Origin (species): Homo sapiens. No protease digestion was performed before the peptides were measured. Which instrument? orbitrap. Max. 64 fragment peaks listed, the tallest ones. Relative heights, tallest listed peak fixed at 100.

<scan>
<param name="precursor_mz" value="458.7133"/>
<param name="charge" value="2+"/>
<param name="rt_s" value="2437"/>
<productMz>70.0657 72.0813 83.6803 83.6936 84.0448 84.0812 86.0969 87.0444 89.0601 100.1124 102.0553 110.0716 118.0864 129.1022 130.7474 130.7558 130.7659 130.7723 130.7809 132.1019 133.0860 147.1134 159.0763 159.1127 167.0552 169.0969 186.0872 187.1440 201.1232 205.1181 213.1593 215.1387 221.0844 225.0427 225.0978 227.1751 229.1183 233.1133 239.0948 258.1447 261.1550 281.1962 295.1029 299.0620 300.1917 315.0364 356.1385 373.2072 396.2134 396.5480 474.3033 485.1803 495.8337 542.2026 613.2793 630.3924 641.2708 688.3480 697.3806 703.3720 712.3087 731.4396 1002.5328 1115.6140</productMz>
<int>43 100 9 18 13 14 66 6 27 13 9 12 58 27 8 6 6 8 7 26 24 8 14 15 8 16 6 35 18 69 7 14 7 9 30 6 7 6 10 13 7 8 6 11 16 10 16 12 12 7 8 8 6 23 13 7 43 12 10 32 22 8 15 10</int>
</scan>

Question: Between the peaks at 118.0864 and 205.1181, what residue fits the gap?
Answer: Peak-to-peak difference 87.0317; matches serine (S), residue mass 87.0320.

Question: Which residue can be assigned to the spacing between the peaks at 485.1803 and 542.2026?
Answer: The gap is 57.0223, which matches glycine (G), residue mass 57.0215.

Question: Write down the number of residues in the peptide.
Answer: The peptide has 9 residues.

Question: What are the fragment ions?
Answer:
118.0864: y1
205.1181: y2
225.0978: b2
356.1385: b3
485.1803: b4
542.2026: b5
641.2708: b6
712.3087: b7
258.1447: y3-H2O
613.2793: a6
72.0813: V immonium
84.0448: E-H2O immonium
102.0553: E immonium
110.0716: H immonium

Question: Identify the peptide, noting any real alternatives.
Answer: SHMEGVASV
Est. probability: 99%